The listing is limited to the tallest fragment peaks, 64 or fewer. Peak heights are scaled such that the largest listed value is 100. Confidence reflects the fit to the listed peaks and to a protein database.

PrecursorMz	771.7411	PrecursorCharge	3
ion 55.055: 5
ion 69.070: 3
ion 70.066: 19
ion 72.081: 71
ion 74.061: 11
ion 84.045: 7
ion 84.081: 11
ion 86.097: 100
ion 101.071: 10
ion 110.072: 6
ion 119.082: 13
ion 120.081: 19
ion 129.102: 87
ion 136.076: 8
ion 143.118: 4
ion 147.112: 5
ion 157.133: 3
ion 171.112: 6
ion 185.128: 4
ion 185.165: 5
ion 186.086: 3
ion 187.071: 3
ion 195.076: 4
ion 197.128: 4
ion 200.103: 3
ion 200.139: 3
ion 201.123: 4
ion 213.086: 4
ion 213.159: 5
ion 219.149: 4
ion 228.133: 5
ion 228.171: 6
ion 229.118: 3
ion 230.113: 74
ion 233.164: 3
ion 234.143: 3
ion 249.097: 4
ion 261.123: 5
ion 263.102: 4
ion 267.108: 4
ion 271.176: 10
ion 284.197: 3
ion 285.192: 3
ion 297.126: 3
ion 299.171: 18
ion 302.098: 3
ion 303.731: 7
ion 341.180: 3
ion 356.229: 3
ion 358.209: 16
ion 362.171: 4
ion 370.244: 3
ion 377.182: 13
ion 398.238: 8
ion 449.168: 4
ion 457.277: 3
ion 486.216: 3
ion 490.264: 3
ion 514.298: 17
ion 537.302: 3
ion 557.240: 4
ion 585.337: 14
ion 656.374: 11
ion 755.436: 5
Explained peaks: 70.07: imm P; 72.08: imm V; 84.05: imm Q-17; 84.08: imm K-17; 86.10: imm L/I; 101.07: imm Q; 120.08: imm F; 143.12: VA-28 internal; 157.13: LA-28 internal; 171.11: VA internal; 185.13: LA internal; 185.17: IV-28 internal; 186.09: GQ internal; 187.07: DA internal; 200.10: AAG internal; 200.14: QV-28 internal; 201.12: DL-28 internal; 213.09: y2-17; 213.16: IV internal; 228.13: QV internal; 228.17: b2; 229.12: DL internal; 230.11: y2; 263.10: FD internal; 284.20: AIV internal; 285.19: GVK internal; 299.17: VAAG internal; 302.10: DDA internal; 341.18: y3-17; 356.23: AGVK internal; 358.21: y3; 362.17: VFD internal; 449.17: FDAD internal; 457.28: y4; 514.30: y5; 585.34: y6; 656.37: y7; 755.44: y8
Rank 1: VKDDAGQVFDADLAIVAAGVKPN [0.90]
PTMs: none; Chemical formula: C102H165N27O34; Monoisotopic mass: 2312.2012 Da; Error: +0.1 ppm; Matched intensity: 68%; Source protein: Or a related oxidoreductase (FadH2) (R53137_KAKDMLNK_01326, A0ABM9MZJ6); Residues: 226-248; Protein's organism: Fructobacillus tropaeoli; Precursor neutral mass: 2312.201 Da

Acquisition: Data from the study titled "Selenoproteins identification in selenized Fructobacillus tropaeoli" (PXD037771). The sample derives from Fructobacillus tropaeoli. The sample: strain: CRL 2034; material: cell-free extract; medium: MRSf; time: 24 h growth; extract: size-exclusion chromatography selenium peak fraction, trypsin digest. enzyme=trypsin. The spectra come from Q Exactive HF, and fragmentation was by HCD.